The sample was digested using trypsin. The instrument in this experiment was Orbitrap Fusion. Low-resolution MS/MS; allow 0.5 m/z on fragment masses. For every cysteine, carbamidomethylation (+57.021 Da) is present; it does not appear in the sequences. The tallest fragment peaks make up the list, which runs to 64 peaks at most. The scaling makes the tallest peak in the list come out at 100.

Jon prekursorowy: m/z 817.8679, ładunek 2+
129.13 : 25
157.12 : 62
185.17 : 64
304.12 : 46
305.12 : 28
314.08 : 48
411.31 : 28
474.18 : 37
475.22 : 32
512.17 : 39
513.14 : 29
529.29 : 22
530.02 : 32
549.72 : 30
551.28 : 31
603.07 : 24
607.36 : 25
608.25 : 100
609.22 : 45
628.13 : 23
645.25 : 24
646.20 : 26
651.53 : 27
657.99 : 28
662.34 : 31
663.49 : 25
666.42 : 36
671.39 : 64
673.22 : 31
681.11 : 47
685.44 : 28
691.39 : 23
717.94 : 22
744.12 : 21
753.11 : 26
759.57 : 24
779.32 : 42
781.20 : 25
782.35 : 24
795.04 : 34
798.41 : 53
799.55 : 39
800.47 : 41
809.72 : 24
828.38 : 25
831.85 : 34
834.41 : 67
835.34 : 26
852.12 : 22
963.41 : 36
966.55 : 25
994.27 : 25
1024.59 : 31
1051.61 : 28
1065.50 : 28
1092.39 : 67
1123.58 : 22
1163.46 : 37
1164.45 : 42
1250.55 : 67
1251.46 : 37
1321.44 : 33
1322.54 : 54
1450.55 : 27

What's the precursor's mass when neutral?
Neutral mass: 1633.721 Da; formula: (m/z − 1.00728) × 2.

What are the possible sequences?
AIEASAEEYMETYK - 99%

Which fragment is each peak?
411.31 (y3 +TYK), 671.39 (y5 +ME), 834.41 (y6 +Y), 963.41 (y7 +E), 1092.39 (y8 +E), 1163.46 (y9 +A), 1250.55 (y10 +S), 1321.44 (y11 +A), 1450.55 (y12 +E), 185.17 (b2 +AI), 314.08 (b3 +E), 129.13 (y1-H2O), 157.12 (a2), 835.34 (y6 isotope), 1251.46 (y10 isotope)

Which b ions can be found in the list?
b2 and b3.

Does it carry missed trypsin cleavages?
The peptide contains none.

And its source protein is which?
GPN-loop GTPase QQT2 (QQT2, Q8W586), residues 279 to 292 (shared; other genes: 2).